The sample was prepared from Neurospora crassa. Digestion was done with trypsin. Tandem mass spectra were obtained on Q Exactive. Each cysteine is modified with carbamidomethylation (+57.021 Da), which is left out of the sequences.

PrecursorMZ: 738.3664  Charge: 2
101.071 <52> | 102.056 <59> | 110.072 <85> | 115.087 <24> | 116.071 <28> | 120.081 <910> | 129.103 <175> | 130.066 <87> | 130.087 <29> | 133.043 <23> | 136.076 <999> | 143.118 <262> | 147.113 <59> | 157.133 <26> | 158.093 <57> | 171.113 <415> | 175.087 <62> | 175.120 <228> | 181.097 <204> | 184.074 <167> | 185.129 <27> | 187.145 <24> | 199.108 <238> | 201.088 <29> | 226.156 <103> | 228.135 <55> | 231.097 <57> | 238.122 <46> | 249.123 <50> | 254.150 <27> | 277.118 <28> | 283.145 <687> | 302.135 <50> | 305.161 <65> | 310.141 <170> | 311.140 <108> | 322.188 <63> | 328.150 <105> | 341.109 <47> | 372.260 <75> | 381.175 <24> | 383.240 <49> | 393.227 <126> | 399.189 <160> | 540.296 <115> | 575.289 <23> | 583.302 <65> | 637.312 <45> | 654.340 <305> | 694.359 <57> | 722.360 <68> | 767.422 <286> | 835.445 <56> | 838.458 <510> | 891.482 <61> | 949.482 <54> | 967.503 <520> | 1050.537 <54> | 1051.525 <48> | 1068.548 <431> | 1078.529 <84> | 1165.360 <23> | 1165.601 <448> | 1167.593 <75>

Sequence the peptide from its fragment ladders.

Converting the precursor at m/z 738.3664 (2+) to neutral mass gives 1474.718 Da.

y ladder from the C-terminus, baseline water + proton = 19.018:
y1 175.120: +156.102 = R
y2 322.188: +147.068 = F
y3 393.227: +71.039 = A
y4 540.296: +147.069 = F
y5 654.340: +114.044 = N
y6 767.422: +113.082 = L/I
y7 838.458: +71.036 = A
y8 967.503: +129.045 = a gap consistent with E
y9 1068.548: +101.045 = T
y10 1165.601: +97.053 = P
Last y ion to whole peptide (MH+): 310.12 = possibly F + Y

Combined: (310.12 Da)PT(129.045 Da)ALNFAFR. These steps give only the mass of each gap. I and L are not distinguished.

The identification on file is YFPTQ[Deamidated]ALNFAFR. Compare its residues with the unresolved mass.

310.12 Da is YF, whose residues add up to 310.132.
129.045 Da is Q[Deamidated], whose residues add up to 129.043.
The peptide's calculated mass is 1474.725 Da.

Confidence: very strong, 99%
Explained peaks: imm F (120.081); imm Y (136.076); internal AL-CO (157.133); y(1)-NH3 (158.093); internal PT-CO (171.113); y(1) (175.120); internal PT-H2O (181.097); internal AL (185.129); internal PT (199.108); internal Q[Deamidated]A (201.088); internal LN (228.135); internal TQ[Deamidated] (231.097); a(2) (283.145); internal TQ[Deamidated]A (302.135); y(2)-NH3 (305.161); internal PTQ[Deamidated]-H2O (310.141); b(2) (311.140); y(2) (322.188); internal PTQ[Deamidated] (328.150); y(3) (393.227); internal PTQ[Deamidated]A (399.189); y(4) (540.296); y(10)(2+) (583.302); y(5)-NH3 (637.312); y(5) (654.340); y(6) (767.422); y(7) (838.458); y(8) (967.503); y(9)-H2O (1050.537); y(9)-NH3 (1051.525); y(9) (1068.548); y(10) (1165.601)